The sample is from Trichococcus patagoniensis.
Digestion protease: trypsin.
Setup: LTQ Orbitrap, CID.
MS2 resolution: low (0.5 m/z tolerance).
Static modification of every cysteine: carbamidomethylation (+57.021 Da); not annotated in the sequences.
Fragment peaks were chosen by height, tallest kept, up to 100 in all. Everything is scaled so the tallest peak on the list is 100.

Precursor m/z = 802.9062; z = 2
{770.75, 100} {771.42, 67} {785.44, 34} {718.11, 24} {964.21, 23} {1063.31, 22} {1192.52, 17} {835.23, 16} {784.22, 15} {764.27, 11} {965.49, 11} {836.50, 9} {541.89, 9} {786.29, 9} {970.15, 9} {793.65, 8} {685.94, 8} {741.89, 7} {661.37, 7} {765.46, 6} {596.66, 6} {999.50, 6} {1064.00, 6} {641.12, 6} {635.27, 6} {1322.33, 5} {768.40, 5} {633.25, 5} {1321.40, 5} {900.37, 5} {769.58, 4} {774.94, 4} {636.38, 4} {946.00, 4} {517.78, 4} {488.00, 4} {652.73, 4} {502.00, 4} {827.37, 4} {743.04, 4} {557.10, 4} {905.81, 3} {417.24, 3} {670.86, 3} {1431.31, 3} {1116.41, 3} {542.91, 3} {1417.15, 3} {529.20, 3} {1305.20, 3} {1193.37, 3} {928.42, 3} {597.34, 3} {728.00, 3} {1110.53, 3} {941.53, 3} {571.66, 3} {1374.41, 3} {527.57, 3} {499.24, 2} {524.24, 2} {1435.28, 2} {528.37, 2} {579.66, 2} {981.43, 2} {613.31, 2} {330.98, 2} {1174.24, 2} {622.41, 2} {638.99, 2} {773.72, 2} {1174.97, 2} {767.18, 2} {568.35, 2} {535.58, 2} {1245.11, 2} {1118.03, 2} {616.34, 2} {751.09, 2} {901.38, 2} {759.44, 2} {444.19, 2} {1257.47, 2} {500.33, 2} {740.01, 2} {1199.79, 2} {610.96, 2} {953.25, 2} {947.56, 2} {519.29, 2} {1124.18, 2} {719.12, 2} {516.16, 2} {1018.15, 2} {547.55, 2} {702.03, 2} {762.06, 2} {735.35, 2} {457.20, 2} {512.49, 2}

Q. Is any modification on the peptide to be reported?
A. Yes, the peptide carries oxidation on M10.

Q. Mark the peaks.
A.
417.24: y4
488.00: y5
635.27: y6
764.27: y7
835.23: y8
964.21: y9
1063.31: y10
1192.52: y11
1321.40: y12
718.11: y13²⁺
541.89: b5
641.12: b6
970.15: b9
524.24: b5-H2O
613.31: a6
793.65: p-H2O²⁺
542.91: b5 13C
765.46: y7 13C
1193.37: y11 13C

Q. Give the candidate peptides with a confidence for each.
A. AVIEEVEAEM[+15.9949]AGKGR (prob. 99%)

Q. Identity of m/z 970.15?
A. m/z 970.15 = b9; the first 9 residues (AVIEEVEAE), charge 1+.